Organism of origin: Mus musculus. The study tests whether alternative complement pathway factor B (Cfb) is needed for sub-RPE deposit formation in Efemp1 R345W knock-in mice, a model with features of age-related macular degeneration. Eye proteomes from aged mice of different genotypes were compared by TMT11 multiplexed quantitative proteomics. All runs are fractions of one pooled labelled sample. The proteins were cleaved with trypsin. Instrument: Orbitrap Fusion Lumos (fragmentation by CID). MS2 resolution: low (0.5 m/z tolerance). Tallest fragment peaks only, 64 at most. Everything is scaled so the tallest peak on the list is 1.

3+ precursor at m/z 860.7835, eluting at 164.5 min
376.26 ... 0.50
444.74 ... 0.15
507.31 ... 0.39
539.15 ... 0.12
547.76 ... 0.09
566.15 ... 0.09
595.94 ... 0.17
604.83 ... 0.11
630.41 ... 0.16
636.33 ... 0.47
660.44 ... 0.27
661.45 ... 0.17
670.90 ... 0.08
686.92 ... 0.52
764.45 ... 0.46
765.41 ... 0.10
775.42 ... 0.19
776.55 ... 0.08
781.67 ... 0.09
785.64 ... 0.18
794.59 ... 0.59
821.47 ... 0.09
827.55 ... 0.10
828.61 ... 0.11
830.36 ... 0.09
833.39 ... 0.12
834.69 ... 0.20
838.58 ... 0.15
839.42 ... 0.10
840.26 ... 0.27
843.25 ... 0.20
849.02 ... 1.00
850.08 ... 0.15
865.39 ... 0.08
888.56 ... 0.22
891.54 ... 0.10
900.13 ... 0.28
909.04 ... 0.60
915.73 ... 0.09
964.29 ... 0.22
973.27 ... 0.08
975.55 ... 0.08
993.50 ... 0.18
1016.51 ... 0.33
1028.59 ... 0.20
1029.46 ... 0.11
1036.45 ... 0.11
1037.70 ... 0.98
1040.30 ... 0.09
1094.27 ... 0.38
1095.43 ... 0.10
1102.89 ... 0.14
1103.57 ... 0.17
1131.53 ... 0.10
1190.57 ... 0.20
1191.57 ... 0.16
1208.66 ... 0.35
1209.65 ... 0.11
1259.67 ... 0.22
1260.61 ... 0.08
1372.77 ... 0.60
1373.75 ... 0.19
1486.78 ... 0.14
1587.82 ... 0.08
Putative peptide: [TMT6plex]-PYAVDLQDQINTQTQEMK[TMT6plex] - firm
Modified residues: a TMT 6/10/11-plex tag on the N-terminus and a TMT 6/10/11-plex tag on K18 | Precursor mass error: -0.8 ppm | Intensity explained: 67% | Species: Mus musculus | Stretches of unproven order: P1-V4
Peak assignments: 376.26 y1 | 507.31 y2 | 547.76 y7²⁺ | 604.83 y8²⁺ | 630.41 b9²⁺ | 636.33 y3 | 660.44 b4 | 686.92 b10²⁺ | 764.45 y4 | 765.41 y4 iso1 | 775.42 b5 | 776.55 b5 iso1 | 785.64 b12-H2O²⁺ | 794.59 b12²⁺ | 865.39 y5 | 888.56 b6 | 900.13 b14-H2O²⁺ | 909.04 b14²⁺ | 973.27 b15²⁺ | 975.55 y6-H2O | 993.50 y6 | 1016.51 b7 | 1028.59 b16-H2O²⁺ | 1037.70 b16²⁺ | 1094.27 b17-H2O²⁺ | 1131.53 b8 | 1190.57 y8-H2O | 1208.66 y8 | 1209.65 y8 iso1 | 1259.67 b9 | 1260.61 b9 iso1 | 1372.77 b10 | 1373.75 b10 iso1 | 1486.78 b11 | 1587.82 b12